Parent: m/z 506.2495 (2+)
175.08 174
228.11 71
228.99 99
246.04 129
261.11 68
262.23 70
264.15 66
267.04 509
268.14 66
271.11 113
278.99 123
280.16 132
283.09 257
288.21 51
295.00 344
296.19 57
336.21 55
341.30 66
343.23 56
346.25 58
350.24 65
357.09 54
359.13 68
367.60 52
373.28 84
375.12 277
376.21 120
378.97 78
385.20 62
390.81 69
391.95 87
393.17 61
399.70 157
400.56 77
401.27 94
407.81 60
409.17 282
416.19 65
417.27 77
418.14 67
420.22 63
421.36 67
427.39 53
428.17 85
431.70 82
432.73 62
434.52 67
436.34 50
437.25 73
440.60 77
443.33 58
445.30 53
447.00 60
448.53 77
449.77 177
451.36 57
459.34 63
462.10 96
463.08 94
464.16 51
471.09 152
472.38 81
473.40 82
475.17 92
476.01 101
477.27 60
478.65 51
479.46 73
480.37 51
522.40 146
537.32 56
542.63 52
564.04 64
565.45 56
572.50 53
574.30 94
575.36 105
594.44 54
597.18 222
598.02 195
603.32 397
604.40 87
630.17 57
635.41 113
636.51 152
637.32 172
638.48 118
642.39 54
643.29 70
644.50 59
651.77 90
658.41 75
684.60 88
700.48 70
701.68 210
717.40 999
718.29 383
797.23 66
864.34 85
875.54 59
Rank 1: FFNIDEAR
P(correct): 99%
Formula: C46H66N12O14
Theoretical neutral mass: 1010.4821 Da
Peak assignments:
* 175.08 = y1
* 246.04 = y2
* 375.12 = y3
* 603.32 = y5
* 717.40 = y6
* 864.34 = y7
* 295.00 = b2
* 409.17 = b3
* 522.40 = b4
* 637.32 = b5
* 228.11 = y2-H2O
* 267.04 = a2
* 604.40 = y5 13C
* 718.29 = y6 13C

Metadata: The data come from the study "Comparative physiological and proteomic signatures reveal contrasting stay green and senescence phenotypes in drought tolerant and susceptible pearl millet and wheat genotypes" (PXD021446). The study covers Triticum aestivum and [Pennisetum] glaucum subsp. monodii. Conditions of this sample: extract: total protein, SDS-PAGE pre-fractionated, in-gel tryptic digest. The digesting enzyme was trypsin. Precursors were fragmented using CID; instrument: LTQ Orbitrap Elite. Fragment masses are of low resolution, good to about 0.5 m/z.